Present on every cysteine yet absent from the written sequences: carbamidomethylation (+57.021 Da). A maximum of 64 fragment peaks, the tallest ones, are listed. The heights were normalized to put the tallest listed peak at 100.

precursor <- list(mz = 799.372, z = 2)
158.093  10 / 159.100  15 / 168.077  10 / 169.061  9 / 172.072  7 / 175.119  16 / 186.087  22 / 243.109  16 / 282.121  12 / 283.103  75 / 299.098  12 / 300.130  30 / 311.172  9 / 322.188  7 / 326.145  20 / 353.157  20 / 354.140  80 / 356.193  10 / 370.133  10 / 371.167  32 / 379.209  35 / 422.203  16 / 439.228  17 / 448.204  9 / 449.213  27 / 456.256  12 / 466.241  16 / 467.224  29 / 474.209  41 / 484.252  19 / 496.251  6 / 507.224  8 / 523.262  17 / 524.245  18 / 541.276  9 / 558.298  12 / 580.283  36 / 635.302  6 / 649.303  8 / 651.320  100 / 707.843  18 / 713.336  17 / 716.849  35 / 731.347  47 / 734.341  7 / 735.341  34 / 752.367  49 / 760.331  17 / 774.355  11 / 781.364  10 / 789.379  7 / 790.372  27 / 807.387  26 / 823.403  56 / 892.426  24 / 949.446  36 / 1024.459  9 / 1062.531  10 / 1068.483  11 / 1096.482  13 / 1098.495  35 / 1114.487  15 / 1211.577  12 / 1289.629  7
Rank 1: QGNALGW[Dioxidation]ATSGGSGFR
Match probability: 0.80
Observed mass: 1596.729 Da
Fragment annotation: a2 = 158.093 | b2-H2O = 168.077 | b2-NH3 = 169.061 | int. GN = 172.072 | y1 = 175.119 | b2 = 186.087 | int. GNA = 243.109 | b3-H2O = 282.121 | b3-NH3 = 283.103 | b3 = 300.130 | y2 = 322.188 | b4-H2O = 353.157 | b4-NH3 = 354.140 | int. GNAL = 356.193 | b4 = 371.167 | y3 = 379.209 | y4-NH3 = 449.213 | a5 = 456.256 | y4 = 466.241 | b5-NH3 = 467.224 | b5 = 484.252 | y5 = 523.262 | b6-NH3 = 524.245 | b6 = 541.276 | y6 = 580.283 | y7-H2O = 649.303 | y15++ = 735.341 | prec-H2O++ = 790.372 | y11-H2O = 1096.482 | y11 = 1114.487

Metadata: Protease used: trypsin. Ions fragmented via HCD.